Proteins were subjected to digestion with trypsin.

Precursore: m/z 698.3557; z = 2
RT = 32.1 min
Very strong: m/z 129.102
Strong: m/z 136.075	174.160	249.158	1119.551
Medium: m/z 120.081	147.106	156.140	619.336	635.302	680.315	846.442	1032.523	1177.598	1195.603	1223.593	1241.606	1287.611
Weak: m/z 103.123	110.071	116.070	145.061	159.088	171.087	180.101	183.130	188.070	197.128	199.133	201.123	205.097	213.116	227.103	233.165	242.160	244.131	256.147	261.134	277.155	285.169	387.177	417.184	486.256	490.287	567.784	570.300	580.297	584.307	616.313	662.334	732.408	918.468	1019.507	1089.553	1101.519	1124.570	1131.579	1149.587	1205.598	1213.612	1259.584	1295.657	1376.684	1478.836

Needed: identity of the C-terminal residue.
Lysine, symbol K.

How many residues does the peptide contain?
Length: 12 residues.

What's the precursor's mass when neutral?
Neutral mass: 1394.697 Da; formula: (m/z − 1.00728) × 2.

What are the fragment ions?
129.102 [y(1)-H2O], 136.075 [imm Y], 249.158 [a(2)], 277.155 [b(2)], 490.287 [y(4)], 619.336 [y(5)], 732.408 [y(6)], 846.442 [y(7)], 1032.523 [y(9)], 1119.551 [y(10)]

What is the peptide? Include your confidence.
LYSGENLEELTK
Conf.: 99%

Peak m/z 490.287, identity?
m/z 490.287, ion y(4), the last 4 residues (ELTK), charge 1+.